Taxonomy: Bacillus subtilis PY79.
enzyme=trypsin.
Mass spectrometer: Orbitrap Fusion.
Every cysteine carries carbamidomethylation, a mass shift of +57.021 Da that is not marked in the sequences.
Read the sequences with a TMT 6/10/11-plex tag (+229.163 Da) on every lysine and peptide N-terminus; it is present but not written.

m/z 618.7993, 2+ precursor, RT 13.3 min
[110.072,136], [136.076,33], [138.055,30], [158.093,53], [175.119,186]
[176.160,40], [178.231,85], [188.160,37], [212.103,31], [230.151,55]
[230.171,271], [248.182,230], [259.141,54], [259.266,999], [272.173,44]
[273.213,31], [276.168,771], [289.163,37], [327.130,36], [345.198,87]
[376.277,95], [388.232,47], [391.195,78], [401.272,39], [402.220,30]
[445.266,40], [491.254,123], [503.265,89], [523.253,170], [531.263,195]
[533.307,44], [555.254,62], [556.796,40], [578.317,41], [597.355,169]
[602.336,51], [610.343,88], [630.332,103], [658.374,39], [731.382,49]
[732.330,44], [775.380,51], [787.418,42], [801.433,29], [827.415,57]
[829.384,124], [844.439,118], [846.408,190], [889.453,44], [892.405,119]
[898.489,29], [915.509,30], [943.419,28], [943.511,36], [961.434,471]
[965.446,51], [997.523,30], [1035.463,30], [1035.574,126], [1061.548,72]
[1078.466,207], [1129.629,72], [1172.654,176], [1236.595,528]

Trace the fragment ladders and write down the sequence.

With a charge of 2+, the precursor at m/z 618.7993 amounts to 1235.584 Da as a neutral molecule.

The y-ion series, read from the C-terminus, with a start of 19.018 (water plus a proton):
y1 175.119: +156.101 = R
y2 276.168: +101.049 = T
y3 391.195: +115.027 = D
y(n) 892.405: +501.210 = a gap, not read here
Subtracting the last y ion from MH+: 344.19 = D with the terminal +229.16

With a proton (1.007) as the starting point, the b ladder from the N-terminus reads:
b1 345.198: +344.191 = D with the terminal +229.16
b2 402.220: +57.022 = G
b3 531.263: +129.043 = E
b4 630.332: +99.069 = V
b5 731.382: +101.050 = T
b6 846.408: +115.026 = D
b7 961.434: +115.026 = D
Final b -> MH+ less water: 257.15 = maybe R + T; order not shown

It matches DGEVTDDTR, which is 1235.583 Da by calculation.

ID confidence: firm
Peak assignments: 175.119 y1, 276.168 y2, 391.195 y3, 892.405 y8, 345.198 b1, 402.220 b2, 531.263 b3, 630.332 b4, 731.382 b5, 846.408 b6, 961.434 b7, 158.093 y1-NH3, 259.141 y2-NH3, 943.419 b7-H2O, 503.265 a3, 602.336 a4, 1236.595 precursor, 230.171 tag ion